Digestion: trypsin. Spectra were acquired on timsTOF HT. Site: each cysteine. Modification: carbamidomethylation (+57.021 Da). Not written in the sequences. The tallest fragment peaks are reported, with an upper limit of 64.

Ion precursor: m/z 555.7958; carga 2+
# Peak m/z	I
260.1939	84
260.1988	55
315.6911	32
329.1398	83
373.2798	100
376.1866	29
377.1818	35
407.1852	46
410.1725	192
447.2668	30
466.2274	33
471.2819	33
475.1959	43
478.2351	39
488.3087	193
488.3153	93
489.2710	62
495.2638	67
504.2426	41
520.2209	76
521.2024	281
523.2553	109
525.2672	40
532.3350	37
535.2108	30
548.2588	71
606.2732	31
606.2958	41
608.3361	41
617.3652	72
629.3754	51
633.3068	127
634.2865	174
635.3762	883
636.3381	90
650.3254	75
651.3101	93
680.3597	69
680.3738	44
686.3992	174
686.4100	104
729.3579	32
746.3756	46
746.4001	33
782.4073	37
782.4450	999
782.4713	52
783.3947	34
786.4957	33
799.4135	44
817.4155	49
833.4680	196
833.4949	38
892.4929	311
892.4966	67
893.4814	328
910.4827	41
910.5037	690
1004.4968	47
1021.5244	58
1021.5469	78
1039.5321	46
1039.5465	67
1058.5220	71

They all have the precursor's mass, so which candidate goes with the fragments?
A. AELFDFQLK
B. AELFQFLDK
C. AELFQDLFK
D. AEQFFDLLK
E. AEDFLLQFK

Final answer: D, AEQFFDLLK.

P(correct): 0.99
Identified fragments: 260.20 y2 | 373.28 y3 | 376.19 internal FDL | 410.17 internal FFD | 471.28 y4-NH3 | 488.31 y4 | 489.27 internal FDLL | 523.26 internal FFDL | 617.37 y5-H2O | 635.38 y5 | 782.45 y6 | 892.49 y7-H2O | 893.48 y7-NH3 | 910.50 y7 | 1039.55 y8